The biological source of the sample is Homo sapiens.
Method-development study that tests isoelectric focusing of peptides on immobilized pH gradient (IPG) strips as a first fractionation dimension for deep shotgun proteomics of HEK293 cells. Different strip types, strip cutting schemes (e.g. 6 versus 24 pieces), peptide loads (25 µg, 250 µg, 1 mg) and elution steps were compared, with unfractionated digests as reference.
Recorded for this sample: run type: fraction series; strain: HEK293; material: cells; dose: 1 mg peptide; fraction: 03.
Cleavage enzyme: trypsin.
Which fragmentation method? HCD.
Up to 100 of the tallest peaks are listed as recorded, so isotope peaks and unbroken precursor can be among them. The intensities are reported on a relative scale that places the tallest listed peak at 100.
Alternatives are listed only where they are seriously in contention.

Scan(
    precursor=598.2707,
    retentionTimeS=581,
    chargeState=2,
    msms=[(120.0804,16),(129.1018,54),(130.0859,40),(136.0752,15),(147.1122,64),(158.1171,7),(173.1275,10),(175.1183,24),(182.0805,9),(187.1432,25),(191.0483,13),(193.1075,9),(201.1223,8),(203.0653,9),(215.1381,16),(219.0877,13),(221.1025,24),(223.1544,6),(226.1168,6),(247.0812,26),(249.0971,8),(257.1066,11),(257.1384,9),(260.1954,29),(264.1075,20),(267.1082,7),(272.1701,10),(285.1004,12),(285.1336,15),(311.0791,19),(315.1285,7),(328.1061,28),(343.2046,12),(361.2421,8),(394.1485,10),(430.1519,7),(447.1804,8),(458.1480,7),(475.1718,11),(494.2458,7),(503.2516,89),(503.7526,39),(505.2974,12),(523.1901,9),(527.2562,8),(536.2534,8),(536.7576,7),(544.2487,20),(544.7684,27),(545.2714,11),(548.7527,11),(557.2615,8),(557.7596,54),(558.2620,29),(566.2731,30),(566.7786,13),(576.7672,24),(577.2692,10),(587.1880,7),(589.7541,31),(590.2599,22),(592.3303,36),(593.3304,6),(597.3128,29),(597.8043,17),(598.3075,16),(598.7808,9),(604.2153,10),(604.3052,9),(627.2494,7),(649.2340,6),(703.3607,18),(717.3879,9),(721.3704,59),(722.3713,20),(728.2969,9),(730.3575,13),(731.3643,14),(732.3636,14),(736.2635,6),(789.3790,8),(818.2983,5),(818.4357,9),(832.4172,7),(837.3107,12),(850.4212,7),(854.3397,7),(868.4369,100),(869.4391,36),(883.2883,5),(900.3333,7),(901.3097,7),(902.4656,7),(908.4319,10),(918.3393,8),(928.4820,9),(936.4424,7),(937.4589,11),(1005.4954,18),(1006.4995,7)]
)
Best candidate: (carb)-M(ox)HFESGSTLK
Confidence in the match: near certain, 99%
Next best: none found
PTMs: carbamylation on the N-terminus and oxidation on M1 | Theoretical neutral mass: 1194.5339 Da | Mass error: -5.9 ppm | Cleavages seen: 8 of 9 | Protein match: Ubiquitin carboxyl-terminal hydrolase isozyme L3 (UCHL3, P15374) | Neutral mass: 1194.527 Da | Order taken from the database: G6-S7
Peak assignments: 868.44: y8, 503.25: y9²⁺, 147.11: y1, 721.37: y7, 129.10: y1-H2O, 130.09: y1-NH3, 503.75: y9²⁺ 13C, 869.44: y8 13C, 592.33: y6, 589.75: precursor-NH3²⁺, 566.27: precursor-CH4SO²⁺, 260.20: y2, 328.11: b2, 187.14: internal-TL-CO, 590.26: precursor-NH3²⁺ 13C, 722.37: y7 13C, 264.11: b2-CH4SO, 1005.50: y9, 703.36: y7-H2O, 120.08: imm. F, 215.14: internal-TL, 285.13: internal-HF, 191.05: b1, 566.78: precursor-CH4SO²⁺ 13C, 505.30: y5, 475.17: b3, 604.22: b4, 257.14: internal-HF-CO, 447.18: a3, 361.24: y3, 918.34: b8-H2O, 1006.50: y9 13C, 494.25: y9-H2O²⁺, 627.25: b5-CH4SO, 850.42: y8-H2O, 593.33: y6 13C